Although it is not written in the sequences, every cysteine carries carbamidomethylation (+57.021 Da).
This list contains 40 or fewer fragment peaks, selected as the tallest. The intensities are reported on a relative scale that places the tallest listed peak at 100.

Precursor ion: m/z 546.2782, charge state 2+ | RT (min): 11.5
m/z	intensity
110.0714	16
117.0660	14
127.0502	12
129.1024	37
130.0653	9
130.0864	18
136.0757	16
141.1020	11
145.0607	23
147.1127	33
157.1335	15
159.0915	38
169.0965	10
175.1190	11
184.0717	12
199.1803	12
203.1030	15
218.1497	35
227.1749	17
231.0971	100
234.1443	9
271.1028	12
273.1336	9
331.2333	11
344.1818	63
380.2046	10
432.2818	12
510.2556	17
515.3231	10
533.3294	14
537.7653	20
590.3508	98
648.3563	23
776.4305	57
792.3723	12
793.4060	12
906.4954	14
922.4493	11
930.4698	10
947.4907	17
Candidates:
- GSGNWGTTIAK (confidence 99%)
Formula: C47H74N14O16 | Precursor error: +1.0 ppm | Intensity explained: 55% | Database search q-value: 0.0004 | Precursor neutral mass: 1090.542 Da | Specificity: one end was not made by the enzyme
Fragment annotation:
117.0660 a2
127.0502 b2-H2O
129.1024 y1-H2O
130.0864 y1-NH3
145.0607 b2
147.1127 y1
159.0915 imm. W
184.0717 b3-H2O
203.1030 internal TT
218.1497 y2
331.2333 y3
380.2046 y7-NH3²⁺
432.2818 y4
515.3231 y5-H2O
533.3294 y5
537.7653 precursor-NH3²⁺
590.3508 y6
776.4305 y7
930.4698 y9-NH3
947.4907 y9

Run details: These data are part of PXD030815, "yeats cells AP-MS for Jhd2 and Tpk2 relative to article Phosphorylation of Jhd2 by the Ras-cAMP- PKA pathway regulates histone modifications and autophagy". The biological source of the sample is Saccharomyces cerevisiae. Experimental condition: material: affinity-purified protein complexes from cell lysate; medium: YPD rich medium; time: grown to OD600 1.0; extract: anti-FLAG or IgG bead affinity purification, on-bead trypsin digest. Digestion: trypsin. Run on Q Exactive HF, fragmented with HCD.